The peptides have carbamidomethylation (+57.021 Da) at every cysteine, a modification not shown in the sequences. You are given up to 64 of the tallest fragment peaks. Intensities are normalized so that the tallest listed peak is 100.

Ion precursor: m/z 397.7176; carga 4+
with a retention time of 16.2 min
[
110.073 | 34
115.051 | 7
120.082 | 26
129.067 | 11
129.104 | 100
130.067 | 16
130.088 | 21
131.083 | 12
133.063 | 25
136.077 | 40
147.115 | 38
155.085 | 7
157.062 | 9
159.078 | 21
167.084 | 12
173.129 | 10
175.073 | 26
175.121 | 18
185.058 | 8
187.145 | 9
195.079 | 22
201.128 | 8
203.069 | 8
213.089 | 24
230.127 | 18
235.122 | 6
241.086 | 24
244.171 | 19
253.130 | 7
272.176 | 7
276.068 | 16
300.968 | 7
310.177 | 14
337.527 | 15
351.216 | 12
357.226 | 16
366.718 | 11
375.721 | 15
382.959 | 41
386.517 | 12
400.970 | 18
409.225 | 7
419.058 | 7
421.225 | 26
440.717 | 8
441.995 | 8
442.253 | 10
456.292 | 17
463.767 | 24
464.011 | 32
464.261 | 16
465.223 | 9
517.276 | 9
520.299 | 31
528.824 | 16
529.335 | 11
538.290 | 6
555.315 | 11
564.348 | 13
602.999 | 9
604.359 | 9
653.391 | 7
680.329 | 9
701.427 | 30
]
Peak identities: 147.115 y1, 604.359 y5, 701.427 y6, 351.216 y6(2+), 528.824 y9(2+), 564.348 y10(2+), 129.104 y1-H2O, 130.088 y1-NH3, 241.086 b2-H2O
Match: EEDSANLKPSELKK
How sure: 90%
Modified residues: none
Matched intensity: 24%
Cleavages seen: 5 of 13
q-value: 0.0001
Species: Homo sapiens
Measured neutral mass: 1586.841 Da
Residues the ladder does not order: E1-S4, N6-K8, S10-K13

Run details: Taxon: Homo sapiens. Sample details: strain: HK-2; material: cells; treatment: sodium oxalate. The protease used was trypsin. Data were collected with HCD fragmentation on Q Exactive.